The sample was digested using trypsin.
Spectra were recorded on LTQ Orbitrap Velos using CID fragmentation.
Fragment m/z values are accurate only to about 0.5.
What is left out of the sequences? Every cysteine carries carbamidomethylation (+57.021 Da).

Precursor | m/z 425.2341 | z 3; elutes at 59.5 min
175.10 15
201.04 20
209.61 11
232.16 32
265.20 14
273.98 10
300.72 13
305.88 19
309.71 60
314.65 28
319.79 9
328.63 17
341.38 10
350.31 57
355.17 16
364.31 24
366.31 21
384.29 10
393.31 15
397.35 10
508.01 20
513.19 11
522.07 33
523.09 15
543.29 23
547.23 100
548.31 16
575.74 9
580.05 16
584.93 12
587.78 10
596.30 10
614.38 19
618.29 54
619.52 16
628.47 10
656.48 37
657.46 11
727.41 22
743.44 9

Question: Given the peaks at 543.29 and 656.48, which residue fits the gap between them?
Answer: For a gap of 113.19, the match is leucine or isoleucine (L/I), with residue mass 113.08.

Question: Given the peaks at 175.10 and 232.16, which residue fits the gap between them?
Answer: Here the gap is 57.06, a match for glycine (G) with its residue mass of 57.02.

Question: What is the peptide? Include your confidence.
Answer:
1. VKDISLAEWGR (0.99)

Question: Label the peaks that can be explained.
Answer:
y1 175.10
y3(2+) 209.61
y2 232.16
y5(2+) 309.71
b6-H2O(2+) 319.79
b6(2+) 328.63
b7-H2O(2+) 355.17
b7(2+) 364.31
y6(2+) 366.31
b9(2+) 522.07
b5 543.29
y4 547.23
y4 M+1 548.31
y10(2+) 587.78
y5 618.29
b6 656.48
b6 M+1 657.46
b7 727.41

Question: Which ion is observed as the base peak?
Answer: The ion at m/z 547.23 is y4, corresponding to the last 4 residues (EWGR), charge 1+.

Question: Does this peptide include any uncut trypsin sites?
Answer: 1, located after K2.

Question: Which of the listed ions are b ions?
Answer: b5, b6, b7 and b9.